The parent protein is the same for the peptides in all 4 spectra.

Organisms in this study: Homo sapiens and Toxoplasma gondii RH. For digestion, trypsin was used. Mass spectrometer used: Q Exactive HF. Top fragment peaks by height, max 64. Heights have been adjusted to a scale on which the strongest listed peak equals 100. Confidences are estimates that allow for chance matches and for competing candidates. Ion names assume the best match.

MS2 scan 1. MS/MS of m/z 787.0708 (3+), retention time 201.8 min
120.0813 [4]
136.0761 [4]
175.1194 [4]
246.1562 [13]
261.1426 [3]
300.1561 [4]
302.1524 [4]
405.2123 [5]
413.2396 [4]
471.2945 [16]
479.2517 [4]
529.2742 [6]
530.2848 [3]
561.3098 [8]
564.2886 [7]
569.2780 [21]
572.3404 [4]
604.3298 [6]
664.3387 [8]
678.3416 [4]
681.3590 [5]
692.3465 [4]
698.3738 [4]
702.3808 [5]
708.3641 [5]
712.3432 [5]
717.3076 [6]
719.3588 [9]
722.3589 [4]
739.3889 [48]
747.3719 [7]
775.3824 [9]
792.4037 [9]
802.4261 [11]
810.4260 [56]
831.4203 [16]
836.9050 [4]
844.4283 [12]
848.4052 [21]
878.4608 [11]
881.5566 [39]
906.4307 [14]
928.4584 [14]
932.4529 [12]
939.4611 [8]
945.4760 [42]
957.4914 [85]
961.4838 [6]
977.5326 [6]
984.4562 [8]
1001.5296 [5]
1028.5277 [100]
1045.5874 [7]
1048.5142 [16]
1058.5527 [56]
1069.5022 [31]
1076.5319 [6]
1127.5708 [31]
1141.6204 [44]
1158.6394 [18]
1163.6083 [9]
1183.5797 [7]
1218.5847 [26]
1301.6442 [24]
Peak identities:
175.12 → y1
246.16 → y2
569.28 → y5
739.39 → y7
810.43 → y8
957.49 → y9
479.25 → y9++
1028.53 → y10
1141.62 → y11
1301.64 → y12
702.38 → b6
831.42 → b7
945.48 → b8
1058.55 → b9
1218.58 → b10
775.38 → b13++
722.36 → y7-NH3
792.40 → y8-H2O
939.46 → y9-H2O
928.46 → b8-NH3
1048.51 → b19-H2O++
120.08 → F immonium
Sequence: KVVM[+15.9949]LDENLC[+57.0215]LAFAGLHADAR
Probability correct: 0.99
Likely co-fragmented peptide: AVELLGDIVQNC[+57.0215]SLEDSQIEK/3 at m/z 787.40, with b3 300.16, b4 413.24, y5 604.33, b7 698.37, y6 719.36, y7 848.41, y8 961.48

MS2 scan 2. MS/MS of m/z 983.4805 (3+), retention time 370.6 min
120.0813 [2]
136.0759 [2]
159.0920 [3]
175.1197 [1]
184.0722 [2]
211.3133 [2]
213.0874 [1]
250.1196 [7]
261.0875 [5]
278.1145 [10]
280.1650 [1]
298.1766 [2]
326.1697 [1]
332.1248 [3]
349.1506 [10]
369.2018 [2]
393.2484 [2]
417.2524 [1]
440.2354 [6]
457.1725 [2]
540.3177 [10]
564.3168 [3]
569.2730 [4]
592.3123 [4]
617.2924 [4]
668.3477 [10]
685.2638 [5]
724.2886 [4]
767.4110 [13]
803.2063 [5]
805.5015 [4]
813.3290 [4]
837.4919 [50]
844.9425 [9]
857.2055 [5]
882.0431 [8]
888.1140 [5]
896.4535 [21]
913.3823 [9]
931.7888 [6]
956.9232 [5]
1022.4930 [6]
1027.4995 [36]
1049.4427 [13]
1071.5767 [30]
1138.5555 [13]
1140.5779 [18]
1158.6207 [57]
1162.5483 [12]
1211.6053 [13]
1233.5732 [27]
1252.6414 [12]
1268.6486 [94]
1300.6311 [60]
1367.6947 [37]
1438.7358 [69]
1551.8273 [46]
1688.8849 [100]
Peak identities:
175.12 → y1
369.20 → y3
440.24 → y4
569.27 → y5
668.35 → y6
767.41 → y7
896.45 → y8
1027.50 → y9
1140.58 → y10
1211.61 → y11
1268.65 → y12
1367.69 → y13
1438.74 → y14
1551.83 → y15
1688.88 → y16
844.94 → y16++
1300.63 → y25++
278.11 → b2
349.15 → b3
326.17 → y6-NH3++
261.09 → b2-NH3
332.12 → b3-NH3
250.12 → a2
213.09 → internal PD
685.26 → internal PDLDED
136.08 → Y immonium
Sequence: NYAPDLDEDGAVHLAVGALMEVVEAGHR
Probability correct: 0.99

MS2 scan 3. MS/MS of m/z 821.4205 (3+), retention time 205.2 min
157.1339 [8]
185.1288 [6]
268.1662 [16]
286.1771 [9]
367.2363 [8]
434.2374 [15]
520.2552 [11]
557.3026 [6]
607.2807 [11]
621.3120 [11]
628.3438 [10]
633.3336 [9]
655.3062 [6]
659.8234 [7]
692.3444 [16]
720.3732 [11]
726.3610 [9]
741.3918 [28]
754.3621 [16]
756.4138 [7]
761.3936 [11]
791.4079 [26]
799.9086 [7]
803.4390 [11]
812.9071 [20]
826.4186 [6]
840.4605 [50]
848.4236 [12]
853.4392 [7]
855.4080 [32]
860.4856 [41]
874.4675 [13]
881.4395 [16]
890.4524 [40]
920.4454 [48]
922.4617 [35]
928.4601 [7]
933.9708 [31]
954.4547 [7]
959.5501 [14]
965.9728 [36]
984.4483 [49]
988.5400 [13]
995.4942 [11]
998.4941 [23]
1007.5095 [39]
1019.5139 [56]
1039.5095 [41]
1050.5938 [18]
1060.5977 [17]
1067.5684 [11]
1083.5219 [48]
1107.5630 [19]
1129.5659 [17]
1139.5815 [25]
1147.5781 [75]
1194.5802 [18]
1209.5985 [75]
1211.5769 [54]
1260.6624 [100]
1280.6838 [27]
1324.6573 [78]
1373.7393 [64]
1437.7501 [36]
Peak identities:
621.31 → y5
692.34 → y6
855.41 → y7
984.45 → y8
1083.52 → y9
1211.58 → y10
1324.66 → y11
1437.75 → y12
922.46 → y16++
965.97 → y17++
1039.51 → y18++
726.36 → y19+++
1139.58 → y20++
185.13 → b2
286.18 → b3
628.34 → y6-CH4SO
791.41 → y7-CH4SO
1147.58 → y10-CH4SO
1260.66 → y11-CH4SO
933.97 → y17-CH4SO++
1107.56 → y20-CH4SO++
268.17 → b3-H2O
367.24 → b4-H2O
1007.51 → b10-H2O
157.13 → a2
520.26 → internal PDGHL
Sequence: AITVFSPDGHLLQVEYAM[+15.9949]EAVR
Probability correct: 0.99

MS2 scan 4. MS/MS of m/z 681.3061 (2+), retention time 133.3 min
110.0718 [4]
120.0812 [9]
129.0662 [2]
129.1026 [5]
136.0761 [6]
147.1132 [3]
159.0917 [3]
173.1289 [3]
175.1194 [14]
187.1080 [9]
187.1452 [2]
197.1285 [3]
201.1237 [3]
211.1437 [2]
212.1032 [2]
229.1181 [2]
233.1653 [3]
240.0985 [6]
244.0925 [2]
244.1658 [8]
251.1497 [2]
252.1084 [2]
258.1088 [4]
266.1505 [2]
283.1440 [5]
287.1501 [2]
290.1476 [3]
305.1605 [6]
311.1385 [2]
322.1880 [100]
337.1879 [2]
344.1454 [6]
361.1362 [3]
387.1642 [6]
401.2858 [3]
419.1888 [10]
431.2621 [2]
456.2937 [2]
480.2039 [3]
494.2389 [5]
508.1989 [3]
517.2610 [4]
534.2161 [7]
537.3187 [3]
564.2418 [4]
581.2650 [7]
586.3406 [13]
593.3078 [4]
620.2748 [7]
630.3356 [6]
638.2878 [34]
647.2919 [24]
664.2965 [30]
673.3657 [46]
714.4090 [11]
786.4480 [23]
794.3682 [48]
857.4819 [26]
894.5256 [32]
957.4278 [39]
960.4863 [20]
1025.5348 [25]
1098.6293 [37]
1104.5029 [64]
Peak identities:
175.12 → y1
290.15 → y2
419.19 → y3
534.22 → y4
794.37 → y6
957.43 → y7
1104.50 → y8
258.11 → b2
240.10 → b2-H2O
387.16 → b3-H2O
120.08 → F immonium
136.08 → Y immonium
Sequence: EQFYFLDEDR
Probability correct: 0.99
Likely co-fragmented peptide: DVEIELDKGALAISGERPK/3 at m/z 680.71, with y1 147.11, y2 244.17, b3 344.15, y6 673.37, y7 786.45, y8 857.48, y11 1098.63

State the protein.
Proteasome subunit alpha type (BN1205_076410, B9PL62, Toxoplasma gondii).

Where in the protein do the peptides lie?
AITVFSPDGHLLQVEYAMEAVR (6-27), KVVMLDENLCLAFAGLHADAR (61-81), NYAPDLDEDGAVHLAVGALMEVVEAGHR (175-202), EQFYFLDEDR (212-221).

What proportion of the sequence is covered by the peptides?
They account for 81 of the protein's 245 residues (33%).